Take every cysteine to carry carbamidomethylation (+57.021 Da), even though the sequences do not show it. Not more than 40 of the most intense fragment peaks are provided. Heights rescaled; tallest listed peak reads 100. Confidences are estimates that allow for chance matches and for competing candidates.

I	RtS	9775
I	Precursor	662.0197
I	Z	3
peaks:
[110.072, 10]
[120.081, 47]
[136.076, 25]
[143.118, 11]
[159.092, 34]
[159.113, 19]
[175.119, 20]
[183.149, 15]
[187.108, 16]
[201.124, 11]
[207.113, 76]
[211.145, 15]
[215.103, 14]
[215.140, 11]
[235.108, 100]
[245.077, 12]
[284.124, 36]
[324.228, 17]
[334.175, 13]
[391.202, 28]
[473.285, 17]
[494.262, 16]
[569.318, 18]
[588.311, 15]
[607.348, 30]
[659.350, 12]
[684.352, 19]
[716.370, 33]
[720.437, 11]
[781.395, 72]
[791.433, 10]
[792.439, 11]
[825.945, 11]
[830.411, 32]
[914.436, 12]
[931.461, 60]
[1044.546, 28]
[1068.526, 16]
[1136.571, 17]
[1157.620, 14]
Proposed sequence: SFVPGEPLLITNGADNAIR
Reliability: almost certain, 99%
Formula: C88H142N24O28; Matched intensity: 64%; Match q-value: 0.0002; Neutral mass: 1983.037 Da; Termini: one end was not made by the enzyme
Identified fragments: y(1) at 175.119, y(4) at 473.285, y(5) at 588.311, y(6) at 659.350, y(7) at 716.370, y(8) at 830.411, y(9) at 931.461, y(10) at 1044.546, y(11) at 1157.620, y(16)++ at 825.945, b(2) at 235.108, b(3) at 334.175, y(9)-NH3 at 914.436, a(2) at 207.113, int(PL-CO) at 183.149, int(PL) at 211.145, int(IT) at 215.140, int(PGE) at 284.124, int(PLL) at 324.228, int(PGEPL) at 494.262, int(PGEPLL) at 607.348, imm(F) at 120.081

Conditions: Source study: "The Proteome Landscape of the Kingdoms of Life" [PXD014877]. Experimental condition: organism: Gallus gallus; fraction: high-pH fraction 7. Cleavage enzyme: trypsin. The measurements used Q Exactive as the mass spectrometer and HCD for fragmentation.